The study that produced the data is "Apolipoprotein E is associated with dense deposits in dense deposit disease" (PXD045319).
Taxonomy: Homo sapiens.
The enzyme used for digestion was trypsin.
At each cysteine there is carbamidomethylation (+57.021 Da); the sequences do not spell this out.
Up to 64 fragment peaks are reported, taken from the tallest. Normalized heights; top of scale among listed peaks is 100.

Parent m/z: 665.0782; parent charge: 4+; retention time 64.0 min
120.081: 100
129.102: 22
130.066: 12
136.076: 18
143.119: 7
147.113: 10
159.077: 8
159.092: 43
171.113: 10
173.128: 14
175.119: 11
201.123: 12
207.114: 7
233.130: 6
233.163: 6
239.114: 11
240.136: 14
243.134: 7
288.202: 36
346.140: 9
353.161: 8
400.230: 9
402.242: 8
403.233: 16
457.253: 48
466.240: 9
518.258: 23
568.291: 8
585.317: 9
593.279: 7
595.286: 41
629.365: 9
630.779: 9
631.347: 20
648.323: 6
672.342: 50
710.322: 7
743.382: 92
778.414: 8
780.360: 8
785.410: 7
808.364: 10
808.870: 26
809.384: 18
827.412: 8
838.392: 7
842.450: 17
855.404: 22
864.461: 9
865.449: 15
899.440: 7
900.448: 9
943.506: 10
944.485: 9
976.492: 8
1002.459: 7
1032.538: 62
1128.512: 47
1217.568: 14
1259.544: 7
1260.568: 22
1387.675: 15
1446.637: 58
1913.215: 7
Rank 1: NDPGHHIIEDMWLGVTVASQGPAGR
Confidence: 99%
Mass error: +0.8 ppm; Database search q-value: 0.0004; Species: Homo sapiens; Measured neutral mass: 2656.284 Da; Residues the ladder does not order: N1-D10, W12-G14, P22-A23
Peak identities: 159.092 W immonium | 175.119 y1 | 400.230 y4 | 457.253 y5 | 568.291 y6-NH3 | 585.317 y6 | 672.342 y7 | 743.382 y8 | 808.364 b14 2+ | 809.384 b23 3+ | 842.450 y9 | 943.506 y10 | 1128.512 b10 | 1259.544 b11